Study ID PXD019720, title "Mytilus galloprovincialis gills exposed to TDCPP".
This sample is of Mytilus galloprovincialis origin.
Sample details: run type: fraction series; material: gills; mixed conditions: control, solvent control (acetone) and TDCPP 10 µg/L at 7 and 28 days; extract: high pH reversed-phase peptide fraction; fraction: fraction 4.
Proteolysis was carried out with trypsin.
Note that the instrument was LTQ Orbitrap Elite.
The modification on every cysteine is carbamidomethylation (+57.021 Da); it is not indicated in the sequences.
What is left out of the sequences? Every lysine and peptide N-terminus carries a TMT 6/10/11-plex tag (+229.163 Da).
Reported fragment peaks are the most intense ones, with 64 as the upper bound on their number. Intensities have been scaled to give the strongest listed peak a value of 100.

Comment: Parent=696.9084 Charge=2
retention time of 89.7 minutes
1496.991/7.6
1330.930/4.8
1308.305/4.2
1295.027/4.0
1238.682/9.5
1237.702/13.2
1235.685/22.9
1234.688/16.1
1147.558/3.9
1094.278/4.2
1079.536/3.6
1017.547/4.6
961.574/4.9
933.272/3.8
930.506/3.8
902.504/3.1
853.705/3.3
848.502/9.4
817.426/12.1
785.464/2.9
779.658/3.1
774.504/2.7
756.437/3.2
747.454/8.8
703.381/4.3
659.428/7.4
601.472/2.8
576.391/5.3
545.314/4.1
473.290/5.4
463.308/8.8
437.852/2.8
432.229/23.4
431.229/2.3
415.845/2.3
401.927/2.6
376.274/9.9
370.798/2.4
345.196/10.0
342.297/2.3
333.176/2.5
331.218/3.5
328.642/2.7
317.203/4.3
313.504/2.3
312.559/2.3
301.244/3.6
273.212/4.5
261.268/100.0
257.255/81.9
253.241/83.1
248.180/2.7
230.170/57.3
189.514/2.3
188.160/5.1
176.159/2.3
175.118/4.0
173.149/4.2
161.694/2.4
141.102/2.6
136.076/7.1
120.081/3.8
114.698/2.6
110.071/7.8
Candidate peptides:
1. SDITGNISK (high)
Mods: only the fixed ones
Precursor mass error: -0.2 ppm
Explained intensity: 25%
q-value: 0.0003
Source protein: Glycolipid transfer protein domain-containing protein (MGAL_10B048672, A0A8B6DVV7)
Location: 48-56
Observed mass: 1391.802 Da
Order not shown by the fragments: none
Matched peaks: 376.274 is y1, 463.308 is y2, 576.391 is y3, 747.454 is y5, 848.502 is y6, 961.574 is y7, 317.203 is b1, 432.229 is b2, 545.314 is b3, 703.381 is b5, 817.426 is b6, 930.506 is b7, 1017.547 is b8, 230.170 is cleaved tag